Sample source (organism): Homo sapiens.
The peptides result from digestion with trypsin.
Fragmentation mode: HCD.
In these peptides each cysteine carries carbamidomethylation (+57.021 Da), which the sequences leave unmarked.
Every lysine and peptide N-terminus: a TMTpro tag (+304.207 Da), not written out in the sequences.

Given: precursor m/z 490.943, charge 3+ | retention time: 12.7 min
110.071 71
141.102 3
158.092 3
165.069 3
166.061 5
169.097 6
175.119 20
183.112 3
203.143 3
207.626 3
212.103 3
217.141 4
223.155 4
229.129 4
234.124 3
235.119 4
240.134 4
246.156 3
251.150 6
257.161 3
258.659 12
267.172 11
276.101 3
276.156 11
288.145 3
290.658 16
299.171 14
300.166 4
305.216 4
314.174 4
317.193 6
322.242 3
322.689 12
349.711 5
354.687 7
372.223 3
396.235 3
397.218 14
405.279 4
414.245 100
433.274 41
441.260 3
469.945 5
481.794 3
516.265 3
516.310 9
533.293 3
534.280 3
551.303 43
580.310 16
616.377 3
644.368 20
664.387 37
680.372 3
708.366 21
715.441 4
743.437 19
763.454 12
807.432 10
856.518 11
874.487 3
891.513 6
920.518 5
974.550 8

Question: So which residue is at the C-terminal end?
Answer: Arginine [R].

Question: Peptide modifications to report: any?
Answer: Yes, the following: oxidation on M2.

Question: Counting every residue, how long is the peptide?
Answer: Residue count: 10.

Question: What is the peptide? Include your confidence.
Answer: QM[Oxidation]QVLHPAAR
Conf.: near certain, 99%

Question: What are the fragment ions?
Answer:
110.071 H immonium
141.102 internal-PA-CO
158.092 y1-NH3
169.097 internal-PA
175.119 y1
207.626 y4(2+)
223.155 internal-LH-CO
229.129 y2-NH3
235.119 internal-HP
240.134 internal-PAA
246.156 y2
251.150 internal-LH
276.101 internal-M[Oxidation]Q
276.156 y5(2+)
300.166 y3-NH3
305.216 intact tag
317.193 y3
396.235 y4-H2O
397.218 y4-NH3
405.279 a1
414.245 y4
433.274 b1
516.310 b2-CH4SO
534.280 y5-NH3
551.303 y5
580.310 b2
644.368 b3-CH4SO
664.387 y6
680.372 a3
708.366 b3
743.437 b4-CH4SO
763.454 y7
807.432 b4
856.518 b5-CH4SO
874.487 y8-NH3
891.513 y8
920.518 b5
974.550 y9-CH4SO

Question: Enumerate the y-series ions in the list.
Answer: y1, y2, y3, y4, y5, y6, y7 and y8.

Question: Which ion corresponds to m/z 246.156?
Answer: Identity of m/z 246.156: y2 - the last 2 residues (AR), charge 1+.

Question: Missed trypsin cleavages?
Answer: None.